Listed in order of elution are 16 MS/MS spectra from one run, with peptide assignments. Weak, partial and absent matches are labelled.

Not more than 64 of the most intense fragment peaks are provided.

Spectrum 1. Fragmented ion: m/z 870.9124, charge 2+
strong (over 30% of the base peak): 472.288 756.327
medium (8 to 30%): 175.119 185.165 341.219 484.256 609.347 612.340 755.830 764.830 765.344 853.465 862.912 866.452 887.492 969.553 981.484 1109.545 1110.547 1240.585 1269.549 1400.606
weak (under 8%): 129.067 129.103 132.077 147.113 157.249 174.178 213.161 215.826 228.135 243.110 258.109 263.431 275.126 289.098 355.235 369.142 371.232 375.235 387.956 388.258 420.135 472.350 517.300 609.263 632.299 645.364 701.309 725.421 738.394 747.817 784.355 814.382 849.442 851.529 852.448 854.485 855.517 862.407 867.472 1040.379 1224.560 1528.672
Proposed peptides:
#1 LVQC(cam)MQDQEHPSIR, very strong, 99%
Error: +1.1 ppm
Backbone bonds with an ion: 12 of 13
Organism: Homo sapiens
Annotation: 175.119 [y1], 185.165 [a2], 213.161 [b2], 228.135 [internal VQ], 258.109 [internal QE], 289.098 [internal QC(cam)], 341.219 [b3], 375.235 [y3], 472.288 [y4], 609.347 [y5], 632.299 [b5], 738.394 [y6], 755.830 [y12-H2O^2], 756.327 [y12-NH3^2], 764.830 [y12^2], 814.382 [y13^2], 849.442 [y7-NH3], 862.407 [parent-NH3^2], 866.452 [y7], 981.484 [y8], 1109.545 [y9], 1110.547 [y9 13C], 1240.585 [y10], 1269.549 [b10], 1400.606 [y11], 1528.672 [y12]

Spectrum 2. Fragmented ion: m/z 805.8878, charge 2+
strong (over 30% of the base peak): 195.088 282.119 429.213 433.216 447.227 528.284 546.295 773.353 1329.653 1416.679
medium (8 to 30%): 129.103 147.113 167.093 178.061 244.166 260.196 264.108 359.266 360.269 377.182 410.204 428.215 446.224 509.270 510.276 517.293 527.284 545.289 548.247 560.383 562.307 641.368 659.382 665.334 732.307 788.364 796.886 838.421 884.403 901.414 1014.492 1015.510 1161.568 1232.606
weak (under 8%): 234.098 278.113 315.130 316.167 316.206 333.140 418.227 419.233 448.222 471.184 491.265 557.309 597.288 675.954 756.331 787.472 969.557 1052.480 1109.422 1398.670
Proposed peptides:
#1 GHSPAFLQPQN(deam)GNSR, very strong, 99%
Error: +0.8 ppm
Backbone bonds with an ion: 9 of 14
Organism: Homo sapiens
Annotation: 167.093 [a2], 195.088 [b2], 264.108 [b3-H2O], 282.119 [b3], 316.167 [internal PAF], 433.216 [y4], 548.247 [y5], 557.309 [internal PAFLQ], 665.334 [y12^2], 756.331 [y7-NH3], 773.353 [y7], 796.886 [parent-H2O^2], 838.421 [b8], 901.414 [y8], 1014.492 [y9], 1161.568 [y10], 1232.606 [y11], 1329.653 [y12], 1398.670 [y13-H2O], 1416.679 [y13]

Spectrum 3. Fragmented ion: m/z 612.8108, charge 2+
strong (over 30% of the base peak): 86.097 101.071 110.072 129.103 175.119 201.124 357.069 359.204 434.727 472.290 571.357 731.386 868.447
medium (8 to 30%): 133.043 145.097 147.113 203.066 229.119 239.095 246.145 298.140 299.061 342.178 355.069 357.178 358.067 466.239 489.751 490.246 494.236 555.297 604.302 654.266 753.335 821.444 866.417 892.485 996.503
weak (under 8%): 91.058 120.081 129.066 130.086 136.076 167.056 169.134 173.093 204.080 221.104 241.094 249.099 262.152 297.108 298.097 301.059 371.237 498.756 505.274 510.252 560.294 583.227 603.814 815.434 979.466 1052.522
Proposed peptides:
#1 DLQHC(cam)VLPSR, very strong, 99%
Error: -0.9 ppm
Backbone bonds with an ion: 9 of 9
Organism: Homo sapiens
Annotation: 86.097 [imm L/I], 101.071 [imm Q], 110.072 [imm H], 133.043 [imm C(cam)], 175.119 [y1], 201.124 [a2], 229.119 [b2], 262.152 [y2], 298.097 [internal HC(cam)], 342.178 [y3-NH3], 357.178 [b3], 359.204 [y3], 434.727 [y7^2], 466.239 [a4], 472.290 [y4], 489.751 [y8-H2O^2], 490.246 [y8-NH3^2], 494.236 [b4], 498.756 [y8^2], 510.252 [internal HC(cam)VL], 555.297 [y9^2], 571.357 [y5], 604.302 [parent-NH3^2], 654.266 [b5], 731.386 [y6], 753.335 [b6], 866.417 [b7], 868.447 [y7], 996.503 [y8]

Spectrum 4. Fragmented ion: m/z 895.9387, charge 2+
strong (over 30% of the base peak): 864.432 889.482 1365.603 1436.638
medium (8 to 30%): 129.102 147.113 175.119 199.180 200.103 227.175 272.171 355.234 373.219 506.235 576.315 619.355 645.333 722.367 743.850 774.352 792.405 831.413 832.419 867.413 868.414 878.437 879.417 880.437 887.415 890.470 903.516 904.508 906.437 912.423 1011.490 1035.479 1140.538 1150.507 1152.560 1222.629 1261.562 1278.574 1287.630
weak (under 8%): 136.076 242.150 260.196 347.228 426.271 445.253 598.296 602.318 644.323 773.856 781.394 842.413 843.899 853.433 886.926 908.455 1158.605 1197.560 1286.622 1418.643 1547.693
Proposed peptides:
#1 LLQASQDENFGNTTPR, very strong, 99%
Error: +1.9 ppm
Backbone bonds with an ion: 12 of 15
Organism: Homo sapiens
Annotation: 175.119 [y1], 199.180 [a2], 227.175 [b2], 272.171 [y2], 355.234 [b3], 373.219 [y3], 426.271 [b4], 645.333 [y6], 773.856 [y14-H2O^2], 792.405 [y7], 867.413 [b8-H2O], 868.414 [b8-NH3], 886.926 [parent-H2O^2], 887.415 [parent-NH3^2], 906.437 [y8], 1035.479 [y9], 1150.507 [y10], 1261.562 [y11-NH3], 1278.574 [y11], 1365.603 [y12], 1418.643 [b13], 1436.638 [y13], 1547.693 [y14-NH3]

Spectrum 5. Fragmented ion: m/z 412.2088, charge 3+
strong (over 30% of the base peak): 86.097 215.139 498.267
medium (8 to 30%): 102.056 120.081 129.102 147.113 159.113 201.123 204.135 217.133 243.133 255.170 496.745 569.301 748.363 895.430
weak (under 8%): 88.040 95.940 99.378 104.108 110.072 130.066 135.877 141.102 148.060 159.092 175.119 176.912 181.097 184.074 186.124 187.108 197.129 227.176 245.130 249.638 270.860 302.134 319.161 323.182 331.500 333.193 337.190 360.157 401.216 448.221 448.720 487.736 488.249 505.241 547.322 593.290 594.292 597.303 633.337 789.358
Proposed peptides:
#1 LEPFDKWDGK, very strong, 99%
Error: +1.3 ppm
Backbone bonds with an ion: 8 of 9
Organism: Homo sapiens
Annotation: 86.097 [imm L/I], 88.040 [imm D], 102.056 [imm E], 120.081 [imm F], 129.102 [y1-H2O], 147.113 [y1], 159.092 [imm W], 186.124 [y2-H2O], 187.108 [y2-NH3], 204.135 [y2], 215.139 [a2], 217.133 [internal PF-CO], 243.133 [b2], 245.130 [internal PF], 302.134 [y3-NH3], 319.161 [y3], 331.500 [y8^3], 360.157 [internal PFD], 448.221 [y7^2], 487.736 [y8-H2O^2], 488.249 [internal PFDK], 496.745 [y8^2], 505.241 [y4], 633.337 [y5], 748.363 [y6], 789.358 [internal PFDKWD], 895.430 [y7]

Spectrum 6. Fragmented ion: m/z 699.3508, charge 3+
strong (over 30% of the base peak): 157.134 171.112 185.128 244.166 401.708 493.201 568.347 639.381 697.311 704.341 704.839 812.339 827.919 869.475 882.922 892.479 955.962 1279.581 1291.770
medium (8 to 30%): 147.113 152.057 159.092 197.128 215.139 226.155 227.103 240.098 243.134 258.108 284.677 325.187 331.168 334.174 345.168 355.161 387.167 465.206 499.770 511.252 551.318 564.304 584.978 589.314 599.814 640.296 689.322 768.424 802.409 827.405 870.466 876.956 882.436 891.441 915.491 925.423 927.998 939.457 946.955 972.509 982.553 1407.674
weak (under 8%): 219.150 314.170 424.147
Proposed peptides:
#1 ALEQFVKPEQLDGENSYK with an M+1 precursor, strong, 90%
Backbone bonds with an ion: 11 of 17
Organism: Homo sapiens
Annotation: 147.113 [y1], 157.134 [a2], 185.128 [b2], 314.170 [b3], 355.161 [internal PEQ], 511.252 [y4], 640.296 [y5], 697.311 [y6], 704.341 [y12^2], 704.839 [y12^2 13C], 812.339 [y7], 827.405 [y14^2], 882.436 [y15-H2O^2], 882.922 [y15-NH3^2], 891.441 [y15^2], 925.423 [y8], 946.955 [y16-H2O^2], 955.962 [y16^2], 1279.581 [y11], 1407.674 [y12]

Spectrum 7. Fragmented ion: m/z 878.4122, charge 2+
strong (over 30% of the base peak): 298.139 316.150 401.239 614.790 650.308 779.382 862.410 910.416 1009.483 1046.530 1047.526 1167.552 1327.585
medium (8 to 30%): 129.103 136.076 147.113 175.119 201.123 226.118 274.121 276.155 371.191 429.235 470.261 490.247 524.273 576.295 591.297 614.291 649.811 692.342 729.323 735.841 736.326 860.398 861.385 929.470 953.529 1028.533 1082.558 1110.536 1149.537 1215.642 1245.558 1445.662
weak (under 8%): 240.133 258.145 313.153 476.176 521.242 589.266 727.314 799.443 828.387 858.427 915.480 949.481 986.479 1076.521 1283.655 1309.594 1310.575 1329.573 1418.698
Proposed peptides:
#1 LSDLC(cam)GTVMSTTDVEK, very strong, 99%
Error: +1.8 ppm
Backbone bonds with an ion: 13 of 15
Organism: Homo sapiens
Annotation: 129.103 [y1-H2O], 147.113 [y1], 201.123 [b2], 258.145 [y2-H2O], 274.121 [internal LC(cam)], 276.155 [y2], 298.139 [b3-H2O], 316.150 [b3], 401.239 [a4], 429.235 [b4], 490.247 [y4], 589.266 [b5], 591.297 [y5], 692.342 [y6], 729.323 [b7-H2O], 779.382 [y7], 828.387 [b8-H2O], 910.416 [y8], 1009.483 [y9], 1110.536 [y10], 1149.537 [y11-H2O], 1167.552 [y11], 1310.575 [y12-NH3], 1327.585 [y12]

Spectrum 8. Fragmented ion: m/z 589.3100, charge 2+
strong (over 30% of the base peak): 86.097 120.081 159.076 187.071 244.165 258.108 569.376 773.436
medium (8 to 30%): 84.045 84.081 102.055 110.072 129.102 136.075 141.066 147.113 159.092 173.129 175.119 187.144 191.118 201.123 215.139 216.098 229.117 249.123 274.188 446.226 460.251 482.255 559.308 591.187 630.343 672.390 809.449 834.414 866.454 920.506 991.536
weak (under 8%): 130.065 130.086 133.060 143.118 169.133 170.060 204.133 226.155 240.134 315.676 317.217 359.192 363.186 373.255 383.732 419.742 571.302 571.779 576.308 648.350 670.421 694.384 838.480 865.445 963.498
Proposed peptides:
#1 GEAFTILSDPK, very strong, 99%
Error: +2.4 ppm
Backbone bonds with an ion: 9 of 10
Organism: Homo sapiens
Annotation: 84.045 [imm E-H2O], 84.081 [imm K-NH3], 86.097 [imm L/I], 102.055 [imm E], 120.081 [imm F], 129.102 [y1-H2O], 130.086 [y1-NH3], 147.113 [y1], 159.076 [a2], 173.129 [internal LS-CO], 187.071 [b2], 187.144 [internal TI-CO], 201.123 [internal LS], 215.139 [internal TI], 226.155 [y2-H2O], 244.165 [y2], 249.123 [internal FT], 258.108 [b3], 359.192 [y3], 446.226 [y4], 559.308 [y5], 672.390 [y6], 773.436 [y7], 920.506 [y8], 991.536 [y9]

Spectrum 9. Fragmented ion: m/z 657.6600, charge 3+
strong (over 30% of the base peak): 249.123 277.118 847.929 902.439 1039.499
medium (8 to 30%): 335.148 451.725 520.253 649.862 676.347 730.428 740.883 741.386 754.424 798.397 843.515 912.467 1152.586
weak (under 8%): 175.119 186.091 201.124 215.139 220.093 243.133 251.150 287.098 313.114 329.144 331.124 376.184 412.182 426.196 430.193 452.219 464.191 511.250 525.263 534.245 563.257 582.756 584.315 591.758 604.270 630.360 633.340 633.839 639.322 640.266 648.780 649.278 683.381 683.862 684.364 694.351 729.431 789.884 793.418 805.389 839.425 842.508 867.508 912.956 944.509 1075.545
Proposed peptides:
#1 FEVN(deam)NTILHPEIVEC(cam)R, moderate, 75%
#2 FEVNN(deam)TILHPEIVEC(cam)R, very weak, 25%
The fragments leave the site open.
Organism: Homo sapiens
Annotation under the best match: 175.119 [y1], 215.139 [internal TI], 243.133 [internal EI], 249.123 [a2], 251.150 [internal LH], 277.118 [b2], 313.114 [internal N(deam)NT-H2O], 329.144 [internal VN(deam)N], 331.124 [internal N(deam)NT], 335.148 [y2], 376.184 [b3], 430.193 [internal VN(deam)NT], 451.725 [y7^2], 464.191 [y3], 511.250 [y8-H2O^2], 520.253 [y8^2], 563.257 [y4], 633.340 [y10^2], 676.347 [y5], 683.862 [y11^2], 684.364 [y11^2 13C], 740.883 [y12^2], 741.386 [y12^2 13C], 789.884 [y13-NH3^2], 798.397 [y13^2], 805.389 [y6], 839.425 [y14-NH3^2], 847.929 [y14^2], 902.439 [y7], 1039.499 [y8], 1152.586 [y9]

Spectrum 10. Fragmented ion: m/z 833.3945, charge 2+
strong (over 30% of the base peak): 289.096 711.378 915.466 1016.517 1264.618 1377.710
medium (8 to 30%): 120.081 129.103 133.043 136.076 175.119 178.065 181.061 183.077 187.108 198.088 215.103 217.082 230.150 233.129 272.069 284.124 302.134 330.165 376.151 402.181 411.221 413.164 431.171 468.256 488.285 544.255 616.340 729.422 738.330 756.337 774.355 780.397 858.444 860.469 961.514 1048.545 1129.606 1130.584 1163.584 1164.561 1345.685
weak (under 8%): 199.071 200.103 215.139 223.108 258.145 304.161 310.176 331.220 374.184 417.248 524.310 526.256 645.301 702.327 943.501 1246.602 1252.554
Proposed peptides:
#1 C(cam)QITDSTMLQAIER, strong, 90%
Error: -7.0 ppm
Backbone bonds with an ion: 12 of 13
Organism: Homo sapiens
Annotation: 133.043 [a1], 175.119 [y1], 272.069 [b2-NH3], 289.096 [b2], 304.161 [y2], 330.165 [internal ITD], 374.184 [a3], 402.181 [b3], 417.248 [y3], 488.285 [y4], 616.340 [y5], 729.422 [y6], 860.469 [y7], 943.501 [y8-H2O], 961.514 [y8], 1048.545 [y9], 1163.584 [y10], 1246.602 [y11-H2O], 1264.618 [y11], 1377.710 [y12]

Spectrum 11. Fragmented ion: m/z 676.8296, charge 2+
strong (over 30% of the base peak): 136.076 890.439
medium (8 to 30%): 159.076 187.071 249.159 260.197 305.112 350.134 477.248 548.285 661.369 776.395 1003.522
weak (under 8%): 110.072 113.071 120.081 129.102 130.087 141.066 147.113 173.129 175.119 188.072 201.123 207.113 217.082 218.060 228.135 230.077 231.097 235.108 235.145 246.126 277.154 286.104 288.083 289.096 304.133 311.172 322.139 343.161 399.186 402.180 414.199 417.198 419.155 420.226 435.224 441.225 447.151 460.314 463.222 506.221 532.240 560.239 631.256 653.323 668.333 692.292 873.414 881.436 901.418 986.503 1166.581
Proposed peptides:
#1 N(deam)AYLNDLAGC(cam)IK, very strong, 99%
Error: +0.3 ppm
Backbone bonds with an ion: 10 of 11
Organism: Homo sapiens
Annotation: 129.102 [y1-H2O], 130.087 [y1-NH3], 136.076 [imm Y], 147.113 [y1], 159.076 [a2], 187.071 [b2], 207.113 [internal AY-CO], 218.060 [internal GC(cam)], 228.135 [internal LN], 230.077 [internal ND], 235.108 [internal AY], 249.159 [internal YL-CO], 260.197 [y2], 277.154 [internal YL], 289.096 [internal AGC(cam)], 322.139 [a3], 343.161 [internal LND], 350.134 [b3], 402.180 [internal LAGC(cam)], 414.199 [internal NDLA], 420.226 [y3], 435.224 [a4], 463.222 [b4], 477.248 [y4], 506.221 [internal YLND], 548.285 [y5], 560.239 [b5-NH3], 661.369 [y6], 692.292 [b6], 776.395 [y7], 873.414 [y8-NH3], 890.439 [y8], 986.503 [y9-NH3], 1003.522 [y9], 1166.581 [y10]

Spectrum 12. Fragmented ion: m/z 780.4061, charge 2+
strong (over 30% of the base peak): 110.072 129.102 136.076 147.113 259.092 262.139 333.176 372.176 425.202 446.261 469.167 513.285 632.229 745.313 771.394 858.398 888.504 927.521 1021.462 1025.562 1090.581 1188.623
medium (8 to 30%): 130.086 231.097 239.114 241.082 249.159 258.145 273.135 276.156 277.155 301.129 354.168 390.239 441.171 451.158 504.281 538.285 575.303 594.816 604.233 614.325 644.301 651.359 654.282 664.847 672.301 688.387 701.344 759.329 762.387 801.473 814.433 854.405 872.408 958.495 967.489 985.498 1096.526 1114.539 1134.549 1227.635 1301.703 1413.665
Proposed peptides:
#1 EELYHSLLELGEK, strong, 90%
Error: +6.3 ppm
Backbone bonds with an ion: 11 of 12
Organism: Homo sapiens
Annotation: 110.072 [imm H], 129.102 [y1-H2O], 130.086 [y1-NH3], 136.076 [imm Y], 147.113 [y1], 231.097 [a2], 241.082 [b2-H2O], 249.159 [internal LY-CO], 258.145 [y2-H2O], 259.092 [b2], 273.135 [internal YH-CO], 276.156 [y2], 277.155 [internal LY], 301.129 [internal YH], 333.176 [y3], 354.168 [b3-H2O], 372.176 [b3], 446.261 [y4], 504.281 [y9-H2O^2], 513.285 [y9^2], 575.303 [y5], 594.816 [y10^2], 644.301 [a5], 651.359 [y11^2], 654.282 [b5-H2O], 672.301 [b5], 688.387 [y6], 759.329 [b6], 771.394 [parent-H2O^2], 801.473 [y7], 854.405 [b7-H2O], 872.408 [b7], 888.504 [y8], 967.489 [b8-H2O], 985.498 [b8], 1025.562 [y9], 1096.526 [b9-H2O], 1114.539 [b9], 1188.623 [y10], 1227.635 [b10], 1301.703 [y11]
Likely also present: DDTHYLLYIYDK [z=2] - 262.139 [y2], 425.202 [y3], 469.167 [b4], 538.285 [y4], 632.229 [b5], 745.313 [b6], 814.433 [y6], 858.398 [b7], 927.521 [y7], 1021.462 [b8], 1090.581 [y8], 1134.549 [b9]

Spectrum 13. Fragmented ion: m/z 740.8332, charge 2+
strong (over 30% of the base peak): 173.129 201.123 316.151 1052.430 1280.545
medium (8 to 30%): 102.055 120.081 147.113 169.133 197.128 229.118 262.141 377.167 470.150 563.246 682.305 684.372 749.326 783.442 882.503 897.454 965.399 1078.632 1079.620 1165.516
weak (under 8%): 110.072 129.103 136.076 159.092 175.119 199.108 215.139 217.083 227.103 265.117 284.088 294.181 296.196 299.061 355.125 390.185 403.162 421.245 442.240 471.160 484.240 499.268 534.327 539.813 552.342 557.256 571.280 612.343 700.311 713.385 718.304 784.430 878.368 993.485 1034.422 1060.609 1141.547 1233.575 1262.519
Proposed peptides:
#1 SLDLSSEWWDDK, very strong, 99%
Error: +0.0 ppm
Backbone bonds with an ion: 10 of 11
Organism: Homo sapiens
Annotation: 102.055 [imm E], 129.103 [y1-H2O], 147.113 [y1], 159.092 [imm W], 173.129 [a2], 201.123 [b2], 217.083 [internal SE], 229.118 [internal LD], 262.141 [y2], 316.151 [b3], 377.167 [y3], 403.162 [internal SEW], 563.246 [y4], 749.326 [y5], 878.368 [y6], 965.399 [y7], 1034.422 [y8-H2O], 1052.430 [y8], 1165.516 [y9], 1280.545 [y10]

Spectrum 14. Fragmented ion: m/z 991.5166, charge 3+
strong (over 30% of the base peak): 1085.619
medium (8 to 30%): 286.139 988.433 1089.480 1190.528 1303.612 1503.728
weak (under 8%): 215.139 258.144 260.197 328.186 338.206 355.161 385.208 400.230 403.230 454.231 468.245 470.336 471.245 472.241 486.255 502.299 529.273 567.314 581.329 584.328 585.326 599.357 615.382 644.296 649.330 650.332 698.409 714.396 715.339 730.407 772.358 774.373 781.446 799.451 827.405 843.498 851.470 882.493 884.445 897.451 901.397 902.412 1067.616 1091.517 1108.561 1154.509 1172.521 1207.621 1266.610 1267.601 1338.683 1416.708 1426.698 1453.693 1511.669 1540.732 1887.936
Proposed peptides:
#1 M(ox)TVLVGSPRKDGLVSLLTTSEGADEPQR, strong, 90%
Error: -0.2 ppm
Backbone bonds with an ion: 13 of 27
Organism: Homo sapiens
Annotation: 215.139 [internal LT], 286.139 [internal DGL], 355.161 [internal EPQ], 385.208 [internal DGLV], 400.230 [y3], 529.273 [y4], 644.296 [y5], 715.339 [y6], 772.358 [y7], 901.397 [y8], 988.433 [y9], 1085.619 [b10], 1089.480 [y10], 1172.521 [y11-H2O], 1190.528 [y11], 1303.612 [y12], 1416.708 [y13], 1503.728 [y14], 1887.936 [y18]

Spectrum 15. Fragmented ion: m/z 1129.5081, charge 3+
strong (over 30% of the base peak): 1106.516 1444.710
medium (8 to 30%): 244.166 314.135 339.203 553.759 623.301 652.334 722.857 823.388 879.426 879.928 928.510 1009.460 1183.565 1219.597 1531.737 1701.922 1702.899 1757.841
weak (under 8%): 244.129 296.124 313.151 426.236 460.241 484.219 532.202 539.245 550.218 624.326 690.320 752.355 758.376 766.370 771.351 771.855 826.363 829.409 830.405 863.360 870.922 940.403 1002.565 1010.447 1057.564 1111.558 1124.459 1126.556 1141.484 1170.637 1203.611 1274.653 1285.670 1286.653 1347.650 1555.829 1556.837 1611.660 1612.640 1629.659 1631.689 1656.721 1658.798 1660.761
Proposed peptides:
#1 SEGFELYNNSTQN(deam)GSPESPQLPWAEYSEPK, moderate, 70%
#2 SEGFELYNNSTQNGSPESPQLPWAEYSEPK with an M+1 precursor, very weak, 20%
#3 SEGFELYNNSTQ(deam)NGSPESPQLPWAEYSEPK, very weak, 10%
Organism: Homo sapiens
Annotation under the best match: 244.166 [y2], 296.124 [internal SPE-H2O], 313.151 [internal SPQ], 314.135 [internal SPE], 339.203 [internal PQL], 426.236 [internal SPQL], 460.241 [y4], 484.219 [internal PWAE], 532.202 [b5-H2O], 539.245 [internal PESPQ], 550.218 [b5], 553.759 [y9^2], 623.301 [y5], 652.334 [internal PESPQL], 722.857 [y12^2], 752.355 [y6], 766.370 [y13^2], 823.388 [y7], 826.363 [b7], 870.922 [y15-NH3^2], 879.426 [y15^2], 879.928 [y15^2 13C], 940.403 [b8], 1009.460 [y8], 1106.516 [y9], 1124.459 [b10-NH3], 1141.484 [b10], 1219.597 [y10], 1347.650 [y11], 1444.710 [y12], 1531.737 [y13], 1611.660 [b15-H2O], 1612.640 [b15-NH3], 1629.659 [b15], 1660.761 [y14], 1757.841 [y15]

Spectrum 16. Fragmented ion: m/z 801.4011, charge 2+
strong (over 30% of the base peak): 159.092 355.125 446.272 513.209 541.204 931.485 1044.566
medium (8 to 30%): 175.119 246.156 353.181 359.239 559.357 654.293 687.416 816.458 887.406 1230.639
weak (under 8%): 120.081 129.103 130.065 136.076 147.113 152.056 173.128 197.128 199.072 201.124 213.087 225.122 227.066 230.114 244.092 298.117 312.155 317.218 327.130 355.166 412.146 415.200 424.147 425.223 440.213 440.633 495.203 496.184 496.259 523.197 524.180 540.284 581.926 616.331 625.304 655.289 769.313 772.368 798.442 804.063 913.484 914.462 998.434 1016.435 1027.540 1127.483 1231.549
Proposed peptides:
#1 QDQWLDEQLSIAR, very strong, 99%
Error: +1.9 ppm
Backbone bonds with an ion: 11 of 12
Organism: Homo sapiens
Annotation: 159.092 [imm W], 173.128 [internal LS-CO], 175.119 [y1], 201.124 [internal LS], 227.066 [b2-NH3], 244.092 [b2], 246.156 [y2], 355.125 [b3-NH3], 359.239 [y3], 415.200 [internal WLD], 446.272 [y4], 541.204 [b4-NH3], 559.357 [y5], 654.293 [b5-NH3], 687.416 [y6], 769.313 [b6-NH3], 798.442 [y7-H2O], 816.458 [y7], 914.462 [y8-NH3], 931.485 [y8], 1027.540 [y9-NH3], 1044.566 [y9], 1230.639 [y10]

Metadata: Species sampled: Homo sapiens. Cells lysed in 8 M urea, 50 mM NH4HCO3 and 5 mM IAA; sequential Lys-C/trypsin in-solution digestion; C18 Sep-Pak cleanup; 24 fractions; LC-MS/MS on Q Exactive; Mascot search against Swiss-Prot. Experimental condition: run type: fraction series; strain: Hep3B; material: cells; health: hepatocellular carcinoma; method: Q Exactive, data-dependent LC-MS/MS; fraction: fraction 3. Fragmentation used: HCD.